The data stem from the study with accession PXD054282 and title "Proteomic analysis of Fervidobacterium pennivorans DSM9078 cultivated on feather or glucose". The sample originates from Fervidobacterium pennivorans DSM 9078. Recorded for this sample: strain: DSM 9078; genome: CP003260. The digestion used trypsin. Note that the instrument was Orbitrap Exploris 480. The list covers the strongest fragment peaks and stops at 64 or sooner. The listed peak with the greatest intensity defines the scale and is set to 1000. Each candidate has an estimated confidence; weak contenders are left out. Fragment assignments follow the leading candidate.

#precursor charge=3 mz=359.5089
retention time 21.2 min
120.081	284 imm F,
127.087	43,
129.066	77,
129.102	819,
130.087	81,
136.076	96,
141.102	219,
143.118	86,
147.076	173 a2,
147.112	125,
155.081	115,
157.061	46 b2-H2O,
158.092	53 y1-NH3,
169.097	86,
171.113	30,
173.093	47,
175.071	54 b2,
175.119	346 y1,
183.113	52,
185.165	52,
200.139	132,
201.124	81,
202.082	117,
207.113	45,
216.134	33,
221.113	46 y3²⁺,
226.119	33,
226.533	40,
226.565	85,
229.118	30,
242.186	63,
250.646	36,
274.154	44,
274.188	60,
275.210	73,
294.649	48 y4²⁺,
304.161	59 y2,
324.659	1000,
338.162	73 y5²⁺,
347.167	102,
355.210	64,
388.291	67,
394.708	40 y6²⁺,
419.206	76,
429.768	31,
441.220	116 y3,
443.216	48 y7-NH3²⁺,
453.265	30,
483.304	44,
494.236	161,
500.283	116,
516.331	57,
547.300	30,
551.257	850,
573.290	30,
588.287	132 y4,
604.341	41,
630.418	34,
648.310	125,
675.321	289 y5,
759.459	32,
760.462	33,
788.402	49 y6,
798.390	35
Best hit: SSNLSFHER
Estimated confidence: secure, 99%
PTMs: none; Backbone bonds with an ion: 7 of 8; Protein: Transporter (Ferpe_1820, H9UEC8); Protein positions: 13-21; Neutral mass: 1075.505 Da; Peptide ends: one end was not made by the enzyme